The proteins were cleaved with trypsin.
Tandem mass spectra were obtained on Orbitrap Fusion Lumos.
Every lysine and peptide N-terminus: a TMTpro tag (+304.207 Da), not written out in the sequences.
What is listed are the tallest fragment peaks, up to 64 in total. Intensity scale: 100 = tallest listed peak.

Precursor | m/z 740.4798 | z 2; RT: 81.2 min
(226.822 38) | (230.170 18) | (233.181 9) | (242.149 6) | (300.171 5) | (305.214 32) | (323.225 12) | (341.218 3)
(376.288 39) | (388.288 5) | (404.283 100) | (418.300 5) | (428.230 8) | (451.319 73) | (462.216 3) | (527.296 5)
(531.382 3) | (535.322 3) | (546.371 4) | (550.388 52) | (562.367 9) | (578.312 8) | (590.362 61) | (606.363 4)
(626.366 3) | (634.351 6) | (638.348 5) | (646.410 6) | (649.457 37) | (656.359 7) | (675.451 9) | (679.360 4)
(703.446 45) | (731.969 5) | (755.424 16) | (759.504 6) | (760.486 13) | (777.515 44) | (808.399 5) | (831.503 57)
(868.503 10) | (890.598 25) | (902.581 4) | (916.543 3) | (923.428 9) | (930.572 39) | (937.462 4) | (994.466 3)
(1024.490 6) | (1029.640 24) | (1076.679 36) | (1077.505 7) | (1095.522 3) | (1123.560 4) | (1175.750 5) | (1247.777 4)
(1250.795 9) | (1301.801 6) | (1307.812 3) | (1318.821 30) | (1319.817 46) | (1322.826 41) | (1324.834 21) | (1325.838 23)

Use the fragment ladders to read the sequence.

Precursor record: m/z 740.4798 | charge 2+ | neutral mass 1478.945 Da.

y ladder (C-terminus first), start = water + proton (19.018):
y1 451.319: +432.301 = K(+304.21)
y2 550.388: +99.069 = V
y3 649.457: +99.069 = V
y4 777.515: +128.058 = Q
y5 890.598: +113.083 = L/I
y6 1076.679: +186.081 = W
Remainder from the last y ion to MH+: 403.27 = V with the terminal +304.21

The b series is read from the N-terminus and starts from a proton (1.007):
b1 404.283: +403.276 = V with the terminal +304.21
b2 590.362: +186.079 = W
b3 703.446: +113.084 = L/I
b4 831.503: +128.057 = Q
b5 930.572: +99.069 = V
b6 1029.640: +99.068 = V
Step from the last b ion to MH+ less water: 432.30 = K(+304.21)

The peptide VWIQVVK is the match, with a theoretical mass of 1478.947 Da. Telling L from I takes more than these masses.

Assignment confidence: 0.99
Fragment ions: 451.319 = y1 +K, 550.388 = y2 +V, 649.457 = y3 +V, 777.515 = y4 +Q, 890.598 = y5 +I, 1076.679 = y6 +W, 404.283 = b1 +V, 590.362 = b2 +W, 703.446 = b3 +I, 831.503 = b4 +Q, 930.572 = b5 +V, 1029.640 = b6 +V, 759.504 = y4-18, 760.486 = y4-17, 376.288 = a1, 562.367 = a2, 675.451 = a3, 902.581 = a5, 731.969 = p-17^2, 242.149 = internal IQ, 300.171 = internal WI, 341.218 = internal IQV, 428.230 = internal WIQ, 527.296 = internal WIQV, 305.214 = whole tag